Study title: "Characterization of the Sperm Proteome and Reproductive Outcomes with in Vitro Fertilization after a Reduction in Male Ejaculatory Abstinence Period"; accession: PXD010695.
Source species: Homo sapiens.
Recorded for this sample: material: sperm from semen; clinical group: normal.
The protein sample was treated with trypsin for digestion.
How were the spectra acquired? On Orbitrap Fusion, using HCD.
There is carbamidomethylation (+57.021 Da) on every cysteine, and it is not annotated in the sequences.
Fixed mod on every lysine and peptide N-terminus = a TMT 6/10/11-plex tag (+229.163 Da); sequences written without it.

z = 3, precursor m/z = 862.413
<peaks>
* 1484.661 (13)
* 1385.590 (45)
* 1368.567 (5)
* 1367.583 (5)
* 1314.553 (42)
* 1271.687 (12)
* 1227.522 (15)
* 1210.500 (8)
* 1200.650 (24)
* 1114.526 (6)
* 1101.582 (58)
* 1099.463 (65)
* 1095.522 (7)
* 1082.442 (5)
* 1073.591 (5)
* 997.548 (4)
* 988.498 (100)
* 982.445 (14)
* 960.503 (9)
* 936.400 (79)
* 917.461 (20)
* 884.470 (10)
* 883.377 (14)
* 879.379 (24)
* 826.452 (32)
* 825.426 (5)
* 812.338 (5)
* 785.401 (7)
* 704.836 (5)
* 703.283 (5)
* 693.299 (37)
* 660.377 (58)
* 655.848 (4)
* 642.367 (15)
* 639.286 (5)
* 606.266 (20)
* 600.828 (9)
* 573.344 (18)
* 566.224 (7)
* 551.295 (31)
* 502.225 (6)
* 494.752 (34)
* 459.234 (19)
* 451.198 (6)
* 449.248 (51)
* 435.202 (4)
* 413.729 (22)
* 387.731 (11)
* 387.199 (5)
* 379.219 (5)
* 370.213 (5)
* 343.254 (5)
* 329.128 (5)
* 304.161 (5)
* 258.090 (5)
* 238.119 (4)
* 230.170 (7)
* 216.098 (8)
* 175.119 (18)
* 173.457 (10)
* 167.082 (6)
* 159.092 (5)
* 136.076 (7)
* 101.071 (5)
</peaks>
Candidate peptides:
1) LTESPCALVASQYGWSGNMER (secure)
Elemental formula: C108[13C]4H174N29[15N]O36S2
Explained intensity: 68%
Backbone bonds with an ion: 17 of 20
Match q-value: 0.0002
Protein match: Endoplasmin (HSP90B1, P14625)
Protein positions: 640-660
Organism: Homo sapiens
Observed mass: 2584.217 Da
Order taken from the database: T2-E3, P5-C6, G17-N18
Peak annotations:
175.119 → y1
304.161 → y2
435.202 → y3
606.266 → y5
693.299 → y6
879.379 → y7
936.400 → y8
1099.463 → y9
1227.522 → y10
1314.553 → y11
1385.590 → y12
1484.661 → y13
343.254 → b1
573.344 → b3
660.377 → b4
917.461 → b6
988.498 → b7
1101.582 → b8
1200.650 → b9
1271.687 → b10
1082.442 → y9-NH3
1210.500 → y10-NH3
1367.583 → y12-H2O
1368.567 → y12-NH3
642.367 → b4-H2O
960.503 → a7
1073.591 → a8
216.098 → SQ internal
258.090 → PC internal
329.128 → PCA internal
101.071 → immonium Q
136.076 → immonium Y
159.092 → immonium W
230.170 → whole tag